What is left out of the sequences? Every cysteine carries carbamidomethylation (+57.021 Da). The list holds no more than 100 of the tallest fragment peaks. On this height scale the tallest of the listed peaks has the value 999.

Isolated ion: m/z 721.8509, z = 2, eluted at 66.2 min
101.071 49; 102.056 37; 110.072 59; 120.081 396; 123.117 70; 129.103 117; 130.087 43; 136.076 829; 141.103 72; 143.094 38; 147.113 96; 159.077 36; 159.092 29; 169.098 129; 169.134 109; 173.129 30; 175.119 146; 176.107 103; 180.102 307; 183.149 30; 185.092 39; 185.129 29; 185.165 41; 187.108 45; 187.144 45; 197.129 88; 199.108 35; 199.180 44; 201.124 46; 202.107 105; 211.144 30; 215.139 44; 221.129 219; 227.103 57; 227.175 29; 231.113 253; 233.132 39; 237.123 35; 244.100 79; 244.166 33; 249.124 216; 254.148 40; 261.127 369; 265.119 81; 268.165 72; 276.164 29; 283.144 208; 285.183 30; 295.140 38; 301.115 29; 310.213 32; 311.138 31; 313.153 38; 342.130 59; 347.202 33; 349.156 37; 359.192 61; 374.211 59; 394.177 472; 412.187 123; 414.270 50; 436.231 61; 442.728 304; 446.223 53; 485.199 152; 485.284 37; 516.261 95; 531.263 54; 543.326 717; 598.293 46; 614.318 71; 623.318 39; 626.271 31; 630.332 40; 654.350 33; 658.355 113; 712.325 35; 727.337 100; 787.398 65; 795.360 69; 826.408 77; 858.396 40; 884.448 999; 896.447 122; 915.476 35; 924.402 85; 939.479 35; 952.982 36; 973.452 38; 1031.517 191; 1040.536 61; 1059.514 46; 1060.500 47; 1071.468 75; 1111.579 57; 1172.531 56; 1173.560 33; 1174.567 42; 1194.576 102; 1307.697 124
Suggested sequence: FTYFPEDPVATR, probability 99%
Elemental formula: C68H95N15O20
Matched intensity: 58%
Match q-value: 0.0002
From protein: WSC domain-containing protein (Esi_0096_0033, D7G957)
Position in protein: 225-236
Organism: Ectocarpus siliculosus
Assigned peaks: 102.056: E immonium | 120.081: F immonium | 136.076: Y immonium | 169.134: internal PV-CO | 175.119: y1 | 197.129: internal PV | 199.108: internal PE-CO | 221.129: a2 | 227.103: internal PE | 231.113: b2-H2O | 237.123: internal TY-CO | 249.124: b2 | 265.119: internal TY | 268.165: internal PVA | 276.164: y2 | 283.144: internal YF-CO | 311.138: internal YF | 342.130: internal PED | 347.202: y3 | 394.177: b3-H2O | 412.187: b3 | 442.728: y8^2+ | 516.261: y9^2+ | 543.326: y5 | 658.355: y6 | 787.398: y7 | 884.448: y8 | 1031.517: y9 | 1194.576: y10

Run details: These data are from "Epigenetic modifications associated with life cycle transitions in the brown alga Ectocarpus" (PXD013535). The sample under study is from Ectocarpus siliculosus. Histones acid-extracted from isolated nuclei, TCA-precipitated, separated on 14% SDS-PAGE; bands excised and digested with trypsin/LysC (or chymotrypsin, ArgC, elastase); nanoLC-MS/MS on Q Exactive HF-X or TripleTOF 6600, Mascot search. Conditions of this sample: strain: Ec32; material: histones from isolated nuclei; extract: acid-extracted histones, SDS-PAGE gel band, protease digest. Digestion of the proteins employed trypsin. Instrument: Q Exactive HF-X, HCD.